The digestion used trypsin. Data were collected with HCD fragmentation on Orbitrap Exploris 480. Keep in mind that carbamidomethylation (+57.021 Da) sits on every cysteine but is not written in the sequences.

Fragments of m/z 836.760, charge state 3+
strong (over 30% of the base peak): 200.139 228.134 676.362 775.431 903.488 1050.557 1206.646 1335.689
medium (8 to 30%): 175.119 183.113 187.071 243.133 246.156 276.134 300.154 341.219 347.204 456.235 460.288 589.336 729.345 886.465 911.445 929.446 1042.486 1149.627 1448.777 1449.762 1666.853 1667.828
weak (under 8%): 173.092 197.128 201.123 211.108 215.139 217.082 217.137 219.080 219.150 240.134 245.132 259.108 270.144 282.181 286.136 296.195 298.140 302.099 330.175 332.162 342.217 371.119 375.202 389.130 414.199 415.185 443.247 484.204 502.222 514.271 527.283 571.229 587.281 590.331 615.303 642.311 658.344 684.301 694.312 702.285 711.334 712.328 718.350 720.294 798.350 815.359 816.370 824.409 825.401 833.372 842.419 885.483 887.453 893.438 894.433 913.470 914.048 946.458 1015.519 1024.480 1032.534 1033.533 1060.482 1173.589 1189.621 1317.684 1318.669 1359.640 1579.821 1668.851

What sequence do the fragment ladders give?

Precursor m/z = 836.760, charge = 3+, neutral mass = 2507.258 Da.

y series, reading in from the C-terminus, initial value water plus a proton (19.018):
y1 175.119: +156.101 = R
y2 246.156: +71.037 = A
y3 347.204: +101.048 = T
y4 460.288: +113.084 = L/I
y5 589.336: +129.048 = E
y6 676.362: +87.026 = S
y7 775.431: +99.069 = V
y8 903.488: +128.057 = Q
y9 1050.557: +147.069 = F
y10 1149.627: +99.070 = V
y11 1206.646: +57.019 = G
y12 1335.689: +129.043 = E
y13 1448.777: +113.088 = L/I
y14 1579.821: +131.044 = M
y15 1666.853: +87.032 = S
How far from the last y ion to MH+? 841.41 = a gap, left open

b series, read from the N-terminus, starting from a proton (1.007):
b2 228.134: +227.127 = a gap consistent with A + R, or L/I + N, or Q + V
b3 341.219: +113.085 = L/I
b 527.283: +186.064 = a gap consistent with W, or A + D, or E + G
b 642.311: +115.028 = D
b 729.345: +87.034 = S
b 842.419: +113.074 = L/I
b 1173.589: +331.170 = a gap, left open
b 1359.640: +186.051 = a gap consistent with A + D, or E + G

Sequence with mass gaps: (227.127 Da)L(186.064 Da)DSLSMLEGVFQVSELTAR. L is written for L/I.

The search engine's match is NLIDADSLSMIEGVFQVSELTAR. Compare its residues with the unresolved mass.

227.127 Da is NL, whose residues add up to 227.127.
186.064 Da is DA, whose residues add up to 186.064.
The peptide's calculated mass is 2507.258 Da.

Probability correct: 0.99
Assigned peaks: TA internal (173.092), y1 (175.119), SL-H2O internal (183.113), DA internal (187.071), LT-H2O internal (197.128), a2 (200.139), SL internal (201.123), b2-NH3 (211.108), LT internal (215.139), SE internal (217.082), MI-CO internal (217.137), SM internal (219.080), b2 (228.134), IE internal (243.133), MI internal (245.132), y2 (246.156), FQ internal (276.134), IDA internal (300.154), DAD internal (302.099), y3-NH3 (330.175), LSM internal (332.162), b3 (341.219), y3 (347.204), VFQ internal (375.202), DADS internal (389.130), IDAD internal (415.185), y8-H2O^2 (443.247), y4 (460.288), b5 (527.283), y5 (589.336), b6 (642.311), y6 (676.362), b7-H2O (711.334), b7 (729.345), y7 (775.431), b8-H2O (824.409), b8-NH3 (825.401), b8 (842.419), y8-H2O (885.483), y8-NH3 (886.465), y8 (903.488), b9-H2O (911.445), y9-NH3 (1033.533), b10-H2O (1042.486), y9 (1050.557), y10 (1149.627), b11 (1173.589), y11-NH3 (1189.621), y11 (1206.646), y12-H2O (1317.684), y12-NH3 (1318.669), y12 (1335.689), b13 (1359.640), y13 (1448.777), y14 (1579.821), y15 (1666.853)